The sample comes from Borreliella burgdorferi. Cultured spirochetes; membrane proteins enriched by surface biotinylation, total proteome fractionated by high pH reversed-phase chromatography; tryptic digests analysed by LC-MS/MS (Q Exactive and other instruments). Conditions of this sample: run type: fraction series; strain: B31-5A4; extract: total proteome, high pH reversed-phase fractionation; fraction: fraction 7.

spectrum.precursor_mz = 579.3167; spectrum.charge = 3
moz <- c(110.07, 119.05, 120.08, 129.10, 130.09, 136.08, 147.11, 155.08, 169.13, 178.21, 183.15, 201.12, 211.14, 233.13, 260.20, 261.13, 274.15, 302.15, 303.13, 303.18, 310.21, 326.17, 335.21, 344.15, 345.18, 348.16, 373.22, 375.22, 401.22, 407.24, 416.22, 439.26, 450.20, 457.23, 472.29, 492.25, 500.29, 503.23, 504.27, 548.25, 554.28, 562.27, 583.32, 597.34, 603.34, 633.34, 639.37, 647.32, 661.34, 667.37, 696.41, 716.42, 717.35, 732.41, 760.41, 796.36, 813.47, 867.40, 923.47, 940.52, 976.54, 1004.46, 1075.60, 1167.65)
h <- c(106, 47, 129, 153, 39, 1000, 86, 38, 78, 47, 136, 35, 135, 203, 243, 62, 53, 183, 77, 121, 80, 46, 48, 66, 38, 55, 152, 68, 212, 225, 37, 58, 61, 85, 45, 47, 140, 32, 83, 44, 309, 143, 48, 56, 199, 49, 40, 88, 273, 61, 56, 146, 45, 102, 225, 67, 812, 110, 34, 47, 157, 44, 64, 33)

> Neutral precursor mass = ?
Neutral mass: 1734.928 Da; formula: (m/z − 1.00728) × 3.

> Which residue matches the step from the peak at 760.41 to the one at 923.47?
The match is tyrosine (Y): gap 163.06, residue mass 163.06.

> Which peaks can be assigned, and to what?
  147.11 y1 +K
  260.20 y2 +I
  375.22 y3 +D
  504.27 y4 +E
  603.34 y5 +V
  716.42 y6 +L
  813.47 y7 +P
  407.24 y7 2+
  976.54 y8 +Y
  1075.60 y9 +V
  261.13 b2 +M[Oxidation]L
  562.27 b5 +PGF
  661.34 b6 +V
  760.41 b7 +V
  923.47 b8 +Y
  129.10 y1-H2O
  130.09 y1-NH3
  597.34 b6-CH4SO
  696.41 b7-CH4SO
  233.13 a2
  633.34 a6
  732.41 a7
  155.08 PG internal
  183.15 LP-CO internal
  211.14 LP internal
  302.15 PGF internal
  310.21 PLV internal
  344.15 VED internal
  401.22 PGFV internal
  439.26 PLVE internal
  457.23 LVED internal
  500.29 PGFVV internal
  554.28 PLVED internal
  667.37 PLVEDI internal
  120.08 F immonium
  136.08 Y immonium

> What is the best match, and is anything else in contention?
M[Oxidation]LPGFVVYPLVEDIK (secure, 99%)

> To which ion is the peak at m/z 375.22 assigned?
Peak at m/z 375.22, assigned y3: the last 3 residues (DIK), charge 1+.

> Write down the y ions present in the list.
y1, y2, y3, y4, y5, y6, y7, y8 and y9.